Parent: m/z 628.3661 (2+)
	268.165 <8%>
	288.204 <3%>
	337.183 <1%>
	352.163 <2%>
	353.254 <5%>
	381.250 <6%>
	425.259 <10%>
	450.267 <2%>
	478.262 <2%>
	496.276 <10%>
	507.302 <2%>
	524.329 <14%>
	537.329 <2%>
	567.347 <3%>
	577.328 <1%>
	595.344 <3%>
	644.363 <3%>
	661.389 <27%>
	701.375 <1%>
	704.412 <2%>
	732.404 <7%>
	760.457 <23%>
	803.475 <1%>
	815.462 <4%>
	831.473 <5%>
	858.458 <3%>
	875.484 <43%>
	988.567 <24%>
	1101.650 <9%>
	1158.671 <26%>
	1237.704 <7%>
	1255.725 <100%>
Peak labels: b3 at 268.165, y2 at 288.204, internal DVH at 352.163, a4 at 353.254, b4 at 381.250, y3 at 425.259, b5-H2O at 478.262, b5 at 496.276, y4-NH3 at 507.302, y4 at 524.329, a6 at 567.347, b6-H2O at 577.328, b6 at 595.344, y5-NH3 at 644.363, y5 at 661.389, a7 at 704.412, b7 at 732.404, y6 at 760.457, a8 at 803.475, b8 at 831.473, y7-NH3 at 858.458, y7 at 875.484, y8 at 988.567, y9 at 1101.650, y10 at 1158.671, parent at 1255.725
Ranking:
  PGLIDVHVHLR	99%
Mods: none | Intensity explained: 95% | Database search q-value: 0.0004 | Source protein: Multifunctional protein CAD (Cad, B2RQC6) | Position in protein: 1465-1475 | Precursor neutral mass: 1254.718 Da | Termini: one end was not made by the enzyme

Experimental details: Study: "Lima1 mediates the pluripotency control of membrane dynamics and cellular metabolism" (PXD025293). The specimen is from Mus musculus. The study examines the role of Lima1 in mouse embryos and pluripotent stem cells, including its control by the naive pluripotency circuit and its function in membrane blebbing and mitochondrial energetics. This proteomics dataset identifies potential Lima1 interactors by proximity-dependent biotinylation followed by enrichment of biotinylated peptides. The sample was digested using trypsin. Tandem mass spectra were obtained on timsTOF Pro. Note that fragments of known charge are reported as if singly charged.